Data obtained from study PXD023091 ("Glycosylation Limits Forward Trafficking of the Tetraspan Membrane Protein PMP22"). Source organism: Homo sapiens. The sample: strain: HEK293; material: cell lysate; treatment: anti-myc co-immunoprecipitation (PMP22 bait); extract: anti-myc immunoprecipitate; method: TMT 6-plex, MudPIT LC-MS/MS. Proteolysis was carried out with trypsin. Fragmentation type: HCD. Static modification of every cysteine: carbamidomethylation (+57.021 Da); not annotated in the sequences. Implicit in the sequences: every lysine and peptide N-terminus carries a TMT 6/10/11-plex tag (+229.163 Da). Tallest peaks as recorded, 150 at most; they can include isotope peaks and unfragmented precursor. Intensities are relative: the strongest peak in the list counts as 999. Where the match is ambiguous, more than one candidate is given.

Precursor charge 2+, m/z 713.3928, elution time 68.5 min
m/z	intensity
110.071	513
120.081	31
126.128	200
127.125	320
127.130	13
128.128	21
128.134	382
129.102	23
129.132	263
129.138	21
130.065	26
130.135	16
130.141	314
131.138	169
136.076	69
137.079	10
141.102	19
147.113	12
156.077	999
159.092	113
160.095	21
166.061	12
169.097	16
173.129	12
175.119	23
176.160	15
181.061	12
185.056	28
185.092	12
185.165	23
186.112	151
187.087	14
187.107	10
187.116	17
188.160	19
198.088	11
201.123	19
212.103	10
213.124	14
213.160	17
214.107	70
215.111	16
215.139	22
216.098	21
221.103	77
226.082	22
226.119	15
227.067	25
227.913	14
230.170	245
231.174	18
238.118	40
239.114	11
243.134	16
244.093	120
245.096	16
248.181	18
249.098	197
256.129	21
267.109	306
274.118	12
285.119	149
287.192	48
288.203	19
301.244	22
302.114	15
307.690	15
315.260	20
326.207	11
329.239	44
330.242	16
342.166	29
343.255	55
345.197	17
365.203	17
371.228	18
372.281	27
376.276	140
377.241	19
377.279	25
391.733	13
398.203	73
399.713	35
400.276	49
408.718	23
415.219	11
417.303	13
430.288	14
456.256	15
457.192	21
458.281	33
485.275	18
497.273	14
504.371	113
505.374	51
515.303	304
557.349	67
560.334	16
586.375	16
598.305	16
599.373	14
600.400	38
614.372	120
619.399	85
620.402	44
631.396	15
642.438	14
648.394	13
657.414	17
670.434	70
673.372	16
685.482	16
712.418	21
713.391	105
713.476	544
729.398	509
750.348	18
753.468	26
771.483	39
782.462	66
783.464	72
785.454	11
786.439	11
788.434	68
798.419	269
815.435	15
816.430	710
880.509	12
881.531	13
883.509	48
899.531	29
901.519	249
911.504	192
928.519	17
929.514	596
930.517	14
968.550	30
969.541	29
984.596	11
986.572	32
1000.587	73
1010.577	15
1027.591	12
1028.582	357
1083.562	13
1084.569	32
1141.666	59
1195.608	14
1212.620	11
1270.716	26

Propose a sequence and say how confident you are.
1. GLDVDSLVIEH, probability 0.99

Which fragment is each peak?
y1+ at 156.08, b6+ at 816.43, b7+ at 929.51, imm(H) at 110.07, b5+ at 729.40, reporter at 128.13, b8+ at 1028.58, reporter at 127.13, reporter at 130.14, y2-H2O+ at 267.11, b3+ at 515.30, b6-H2O+ at 798.42, reporter at 129.13, a7+ at 901.52, whole tag at 230.17, reporter at 126.13, b7-H2O+ at 911.50, reporter at 131.14, y2+ at 285.12, b4+ at 614.37, parent++ at 713.39, y3+ at 398.20, a8+ at 1000.59, a6+ at 788.43, b9+ at 1141.67, b2+ at 400.28, b1+ at 287.19, a2+ at 372.28, b10+ at 1270.72, int(LV-CO) at 185.17, int(IE-CO) at 215.14, reporter at 129.14, reporter at 128.13, int(SL) at 201.12, whole tag isotope at 231.17, int(LV) at 213.16, int(IE) at 243.13, reporter at 130.14, a4+ at 586.38, b8-H2O+ at 1010.58, b7+ isotope at 930.52, y4+ at 497.27, reporter at 127.13, int(SL-CO) at 173.13, int(VDSL) at 415.22

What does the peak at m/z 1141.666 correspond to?
The m/z 1141.666 peak is b9+, meaning the first 9 residues (GLDVDSLVI), charge 1+.

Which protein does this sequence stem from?
Large ribosomal subunit protein uL22 (RPL17, P18621), residues 106 to 116.

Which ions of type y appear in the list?
y1, y2, y3 and y4.